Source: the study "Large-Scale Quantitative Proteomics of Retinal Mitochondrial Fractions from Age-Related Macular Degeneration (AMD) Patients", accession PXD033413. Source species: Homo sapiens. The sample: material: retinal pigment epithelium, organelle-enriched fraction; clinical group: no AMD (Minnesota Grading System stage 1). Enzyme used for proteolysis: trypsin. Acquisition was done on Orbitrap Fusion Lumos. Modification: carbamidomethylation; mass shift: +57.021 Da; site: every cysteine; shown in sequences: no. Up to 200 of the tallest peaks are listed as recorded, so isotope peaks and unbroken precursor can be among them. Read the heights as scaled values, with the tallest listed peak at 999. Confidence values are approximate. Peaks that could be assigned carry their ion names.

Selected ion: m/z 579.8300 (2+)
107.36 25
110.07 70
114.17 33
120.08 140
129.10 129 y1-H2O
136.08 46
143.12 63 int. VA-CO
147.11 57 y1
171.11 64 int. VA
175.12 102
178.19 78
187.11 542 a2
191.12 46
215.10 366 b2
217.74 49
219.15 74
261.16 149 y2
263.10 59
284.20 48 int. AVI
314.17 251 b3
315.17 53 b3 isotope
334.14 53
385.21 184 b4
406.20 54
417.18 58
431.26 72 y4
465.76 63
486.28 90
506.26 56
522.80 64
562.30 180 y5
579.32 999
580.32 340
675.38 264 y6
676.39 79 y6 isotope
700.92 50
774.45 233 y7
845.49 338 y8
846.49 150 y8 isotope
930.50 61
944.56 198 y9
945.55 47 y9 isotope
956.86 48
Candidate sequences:
- DVVAVIMAVNK | 0.99
PTMs: none; Monoisotopic mass: 1157.6478 Da; From protein: Rod cGMP-specific 3',5'-cyclic phosphodiesterase subunit beta (PDE6B, P35913); Measured neutral mass: 1157.645 Da; Order taken from the database: D1-V2, A8-V9